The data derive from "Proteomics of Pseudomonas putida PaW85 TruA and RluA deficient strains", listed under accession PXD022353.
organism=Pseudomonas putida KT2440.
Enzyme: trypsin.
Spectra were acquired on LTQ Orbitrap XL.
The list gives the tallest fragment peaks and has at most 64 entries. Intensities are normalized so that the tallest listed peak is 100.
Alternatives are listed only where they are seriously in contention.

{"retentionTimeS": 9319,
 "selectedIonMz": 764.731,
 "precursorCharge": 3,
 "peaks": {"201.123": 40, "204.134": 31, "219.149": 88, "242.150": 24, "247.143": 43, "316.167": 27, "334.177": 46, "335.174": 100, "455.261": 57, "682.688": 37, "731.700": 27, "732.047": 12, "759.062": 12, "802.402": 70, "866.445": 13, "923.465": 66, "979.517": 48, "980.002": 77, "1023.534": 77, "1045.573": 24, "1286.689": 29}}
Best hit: VFSINKGSIPVRNDMLADMGK - strong, 90%
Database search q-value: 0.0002 | Measured neutral mass: 2291.171 Da
Assignments: 201.123 internal SI, 204.134 y2, 219.149 a2, 247.143 b2, 316.167 b3-H2O, 334.177 b3, 335.174 y3, 682.688 y19^3+, 759.062 p-NH3^3+, 802.402 y15^2+, 866.445 y16^2+, 923.465 y17^2+, 979.517 b18^2+, 980.002 y18^2+, 1023.534 y19^2+